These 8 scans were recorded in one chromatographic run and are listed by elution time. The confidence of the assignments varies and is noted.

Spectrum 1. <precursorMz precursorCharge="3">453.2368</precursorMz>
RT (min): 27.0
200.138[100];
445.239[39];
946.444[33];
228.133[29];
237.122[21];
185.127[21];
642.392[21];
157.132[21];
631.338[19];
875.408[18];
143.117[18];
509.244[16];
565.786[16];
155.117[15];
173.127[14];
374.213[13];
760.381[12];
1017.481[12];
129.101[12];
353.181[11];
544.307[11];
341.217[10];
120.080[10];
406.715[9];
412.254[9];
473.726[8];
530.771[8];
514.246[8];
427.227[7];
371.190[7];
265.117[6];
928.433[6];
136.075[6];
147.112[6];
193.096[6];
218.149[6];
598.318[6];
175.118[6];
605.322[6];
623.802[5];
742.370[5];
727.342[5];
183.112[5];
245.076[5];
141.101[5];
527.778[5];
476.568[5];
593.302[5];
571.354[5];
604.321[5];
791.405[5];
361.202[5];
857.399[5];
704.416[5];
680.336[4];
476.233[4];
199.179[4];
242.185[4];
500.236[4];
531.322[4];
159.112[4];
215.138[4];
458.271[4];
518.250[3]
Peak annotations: -
Top hit: not identified

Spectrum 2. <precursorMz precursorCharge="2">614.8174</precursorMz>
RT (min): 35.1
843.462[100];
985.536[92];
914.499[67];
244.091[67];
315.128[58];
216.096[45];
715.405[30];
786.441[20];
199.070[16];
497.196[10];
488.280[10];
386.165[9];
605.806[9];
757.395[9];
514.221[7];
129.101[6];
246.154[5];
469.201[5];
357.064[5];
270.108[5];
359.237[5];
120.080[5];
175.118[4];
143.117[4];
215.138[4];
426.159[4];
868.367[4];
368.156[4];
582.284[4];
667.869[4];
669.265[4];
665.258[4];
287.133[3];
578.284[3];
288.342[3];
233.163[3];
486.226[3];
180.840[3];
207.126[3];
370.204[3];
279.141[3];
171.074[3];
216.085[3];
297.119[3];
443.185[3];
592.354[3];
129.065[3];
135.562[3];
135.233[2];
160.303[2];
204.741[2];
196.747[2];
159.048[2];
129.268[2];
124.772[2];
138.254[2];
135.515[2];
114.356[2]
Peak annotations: 175.118 [y1 +R], 246.154 [y2 +A], 359.237 [y3 +L], 488.280 [y4 +E], 715.405 [y6 +VQ], 786.441 [y7 +A], 843.462 [y8 +G], 914.499 [y9 +A], 985.536 [y10 +A], 244.091 [b2 +GE[Carbamidomethyl]], 315.128 [b3 +A], 386.165 [b4 +A], 443.185 [b5 +G], 514.221 [b6 +A], 297.119 [b3-H2O], 368.156 [b4-H2O], 216.096 [a2], 287.133 [a3], 486.226 [a6], 605.806 [precursor-H2O++], 129.065 [internal-AG]
Top hit: GE[Carbamidomethyl]AAGAVQELAR
Match confidence: less likely, 35%
Also possible: [Carbamidomethyl]-GEAAGAVQELAR (less likely, 25%)

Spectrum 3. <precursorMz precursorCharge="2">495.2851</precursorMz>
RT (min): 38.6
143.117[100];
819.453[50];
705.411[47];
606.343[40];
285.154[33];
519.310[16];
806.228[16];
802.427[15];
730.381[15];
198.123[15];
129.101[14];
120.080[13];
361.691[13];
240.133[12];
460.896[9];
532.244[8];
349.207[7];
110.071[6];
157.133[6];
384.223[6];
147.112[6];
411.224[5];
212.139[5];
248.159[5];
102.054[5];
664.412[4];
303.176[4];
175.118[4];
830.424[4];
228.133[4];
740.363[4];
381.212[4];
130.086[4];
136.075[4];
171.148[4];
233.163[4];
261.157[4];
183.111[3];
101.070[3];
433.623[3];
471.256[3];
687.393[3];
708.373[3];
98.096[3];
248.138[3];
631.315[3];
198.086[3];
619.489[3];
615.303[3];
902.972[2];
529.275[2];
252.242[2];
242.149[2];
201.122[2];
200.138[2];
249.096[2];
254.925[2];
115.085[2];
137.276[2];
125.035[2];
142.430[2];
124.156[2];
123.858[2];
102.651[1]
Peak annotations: 147.112 [y1 +K], 248.159 [y2 +T], 349.207 [y3 +T], 519.310 [y5 +GL], 606.343 [y6 +S], 705.411 [y7 +V], 819.453 [y8 +N], 285.154 [b2 +[Carbamidomethyl]-IN], 384.223 [b3 +V], 471.256 [b4 +S], 129.101 [y1-H2O], 130.086 [y1-NH3], 802.427 [y8-NH3], 143.117 [a1]
Top hit: [Carbamidomethyl]-INVSGLTTK
Match confidence: highly likely, 85%
Calculated monoisotopic mass: 988.5553 Da
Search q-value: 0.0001
Protein match: Aspartate aminotransferase, cytoplasmic (GOT1, P17174)

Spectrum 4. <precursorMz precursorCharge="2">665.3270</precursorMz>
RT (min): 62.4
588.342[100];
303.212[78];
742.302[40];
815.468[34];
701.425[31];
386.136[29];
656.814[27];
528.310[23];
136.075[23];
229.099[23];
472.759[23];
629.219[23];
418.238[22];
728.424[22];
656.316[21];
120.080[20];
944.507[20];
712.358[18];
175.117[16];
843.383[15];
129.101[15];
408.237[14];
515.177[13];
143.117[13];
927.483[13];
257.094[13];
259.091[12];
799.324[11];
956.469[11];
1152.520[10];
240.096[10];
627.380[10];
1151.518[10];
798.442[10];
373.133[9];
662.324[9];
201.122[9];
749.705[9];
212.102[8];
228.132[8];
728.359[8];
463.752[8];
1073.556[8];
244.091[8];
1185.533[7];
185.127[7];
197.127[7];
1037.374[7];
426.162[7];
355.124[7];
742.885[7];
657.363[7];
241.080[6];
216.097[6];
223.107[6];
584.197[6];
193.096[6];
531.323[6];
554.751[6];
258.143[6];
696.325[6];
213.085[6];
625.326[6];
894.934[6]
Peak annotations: 175.117 [y1 +R], 303.212 [y2 +K], 418.238 [y3 +D], 531.323 [y4 +I], 588.342 [y5 +G], 701.425 [y6 +L], 815.468 [y7 +N], 408.237 [y7++], 944.507 [y8 +E], 472.759 [y8++], 1073.556 [y9 +E], 257.094 [b2 +C[Pyro-carbamidomethyl]L], 386.136 [b3 +E], 515.177 [b4 +E], 629.219 [b5 +N], 742.302 [b6 +L], 799.324 [b7 +G], 798.442 [y7-NH3], 927.483 [y8-NH3], 463.752 [y8-H2O++], 229.099 [a2], 656.316 [precursor-H2O++], 656.814 [precursor-NH3++], 216.097 [internal-EN-CO], 228.132 [internal-NL], 241.080 [internal-EE-H2O], 244.091 [internal-EN], 259.091 [internal-EE], 355.124 [internal-EEN-H2O], 373.133 [internal-EEN]
Top hit: C[Pyro-carbamidomethyl]LEENLGIDKR
Match confidence: more likely than not, 75%

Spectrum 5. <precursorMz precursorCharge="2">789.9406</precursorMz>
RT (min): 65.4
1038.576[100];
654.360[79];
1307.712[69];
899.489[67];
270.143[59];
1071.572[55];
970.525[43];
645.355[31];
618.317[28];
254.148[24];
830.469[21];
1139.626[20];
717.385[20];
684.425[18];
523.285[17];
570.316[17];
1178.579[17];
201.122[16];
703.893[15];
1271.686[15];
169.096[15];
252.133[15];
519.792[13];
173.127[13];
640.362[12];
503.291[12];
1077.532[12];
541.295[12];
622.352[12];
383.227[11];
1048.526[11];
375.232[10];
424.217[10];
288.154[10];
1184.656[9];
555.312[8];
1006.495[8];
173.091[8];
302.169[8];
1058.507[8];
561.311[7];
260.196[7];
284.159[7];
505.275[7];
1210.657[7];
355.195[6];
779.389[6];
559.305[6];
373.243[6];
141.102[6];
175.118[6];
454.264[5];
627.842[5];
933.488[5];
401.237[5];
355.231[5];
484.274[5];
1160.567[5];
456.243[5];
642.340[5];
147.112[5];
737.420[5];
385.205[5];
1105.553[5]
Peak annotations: 147.112 [y1 +K], 260.196 [y2 +L], 684.425 [y6], 1038.576 [y9 +PEQ], 519.792 [y9++], 1139.626 [y10 +T], 570.316 [y10++], 1210.657 [y11 +A], 1307.712 [y12 +P], 654.360 [y12++], 703.893 [y13++ +V], 173.091 [b2 +AT], 541.295 [b6], 561.311 [y10-H2O++], 645.355 [y12-H2O++], 254.148 [b3-H2O], 523.285 [b6-H2O], 141.102 [internal-PA-CO], 169.096 [internal-PA], 173.127 [internal-TV-CO], 201.122 [internal-TV], 252.133 [internal-PAT-H2O], 270.143 [internal-PAT]
Top hit: ATVPATPEQPVLDLK
Match confidence: almost certain, 99%
Calculated monoisotopic mass: 1577.8665 Da
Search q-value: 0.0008
Termini: one end was not made by the enzyme

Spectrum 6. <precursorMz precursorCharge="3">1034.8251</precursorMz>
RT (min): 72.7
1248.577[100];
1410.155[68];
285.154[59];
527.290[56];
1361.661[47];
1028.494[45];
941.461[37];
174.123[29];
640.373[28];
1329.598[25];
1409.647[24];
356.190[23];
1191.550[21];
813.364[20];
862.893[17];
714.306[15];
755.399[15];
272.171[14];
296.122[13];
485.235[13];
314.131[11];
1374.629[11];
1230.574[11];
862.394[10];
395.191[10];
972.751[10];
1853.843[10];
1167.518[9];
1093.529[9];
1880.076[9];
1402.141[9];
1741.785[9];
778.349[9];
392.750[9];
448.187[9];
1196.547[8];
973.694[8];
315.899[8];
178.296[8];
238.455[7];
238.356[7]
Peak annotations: 272.171 [y2 +PR], 527.290 [y5 +PSA], 640.373 [y6 +L], 755.399 [y7 +D], 941.461 [y9 +GE], 1028.494 [y10 +S], 1191.550 [y11 +Y], 1248.577 [y12 +G], 1361.661 [y13 +I], 1409.647 [y27++], 285.154 [b2 +[Carbamidomethyl]-VQ], 356.190 [b3 +A], 485.235 [b4 +E], 714.306 [b6 +ND], 1329.598 [b12], 778.349 [b14++ +PE], 1741.785 [b16 +SV], 1230.574 [y12-H2O], 862.394 [b16-H2O++], 862.893 [b16-NH3++], 296.122 [internal-PES-H2O], 314.131 [internal-PES], 1410.155 [y27++ isotope]
Top hit: [Carbamidomethyl]-VQAENDFGKGPEPESVIGYSGEDLPSAPR
Match confidence: more likely than not, 65%

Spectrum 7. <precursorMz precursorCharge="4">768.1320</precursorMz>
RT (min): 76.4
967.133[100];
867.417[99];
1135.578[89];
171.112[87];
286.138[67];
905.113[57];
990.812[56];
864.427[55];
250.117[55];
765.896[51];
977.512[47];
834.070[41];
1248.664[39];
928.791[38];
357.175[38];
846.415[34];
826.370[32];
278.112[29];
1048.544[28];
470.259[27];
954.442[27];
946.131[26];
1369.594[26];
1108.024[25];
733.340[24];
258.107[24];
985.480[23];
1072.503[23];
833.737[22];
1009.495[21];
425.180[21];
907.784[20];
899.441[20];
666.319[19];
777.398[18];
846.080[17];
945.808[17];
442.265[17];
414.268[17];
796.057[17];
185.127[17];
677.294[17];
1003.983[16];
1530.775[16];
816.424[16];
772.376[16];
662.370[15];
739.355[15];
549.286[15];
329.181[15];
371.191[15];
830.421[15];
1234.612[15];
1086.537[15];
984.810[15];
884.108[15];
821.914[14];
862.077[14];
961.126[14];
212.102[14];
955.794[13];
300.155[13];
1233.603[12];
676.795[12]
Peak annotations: 549.286 [y4], 662.370 [y5 +L], 777.398 [y6 +D], 864.427 [y7 +S], 977.512 [y8 +L], 1048.544 [y9 +A], 1135.578 [y10 +S], 1248.664 [y11 +L], 765.896 [y14++ +PNA], 954.442 [y17++ +DDM[Oxidation]], 1003.983 [y18++ +V], 1072.503 [y19++ +H], 1108.024 [y20++ +A], 833.737 [y23+++ +NAV], 867.417 [y24+++ +T], 905.113 [y25+++ +L], 928.791 [y26+++ +A], 967.133 [y27+++ +D], 990.812 [y28+++ +A], 171.112 [b2 +VA], 286.138 [b3 +D], 357.175 [b4 +A], 470.259 [b5 +L], 846.415 [y7-H2O], 739.355 [b8-NH3], 329.181 [a4], 442.265 [a5], 185.127 [internal-AL], 212.102 [internal-PN], 258.107 [internal-ADA], 300.155 [internal-DAL], 371.191 [internal-ADAL], 834.070 [y23+++ isotope]
Top hit: VADALTNAVAHVDDM[Oxidation]PNALSALSDLHAH[Carbamidomethyl]K
Match confidence: less likely, 35%
Also possible: VADALTNAVAHVDDM[Oxidation]PNALSALSDLH[Carbamidomethyl]AHK (less likely, 35%)

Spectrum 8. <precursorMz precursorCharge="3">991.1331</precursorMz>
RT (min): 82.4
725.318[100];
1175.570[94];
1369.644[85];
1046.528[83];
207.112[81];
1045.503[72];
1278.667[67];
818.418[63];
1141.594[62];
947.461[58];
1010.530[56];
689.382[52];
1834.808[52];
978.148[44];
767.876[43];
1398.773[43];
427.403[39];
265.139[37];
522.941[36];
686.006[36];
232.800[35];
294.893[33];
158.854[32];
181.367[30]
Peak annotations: 689.382 [y6], 818.418 [y7 +E], 947.461 [y8 +E], 1046.528 [y9 +V], 1175.570 [y10 +E], 207.112 [a2]
Top hit: SFPSYYTSHVQEEQIEVEETIE[Carbamidomethyl]AAK
Match confidence: less likely, 30%

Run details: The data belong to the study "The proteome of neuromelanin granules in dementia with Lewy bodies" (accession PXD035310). The sample derives from Homo sapiens. Enzymatic digestion was performed using trypsin. Spectra from Orbitrap Fusion Lumos, fragmentation method HCD.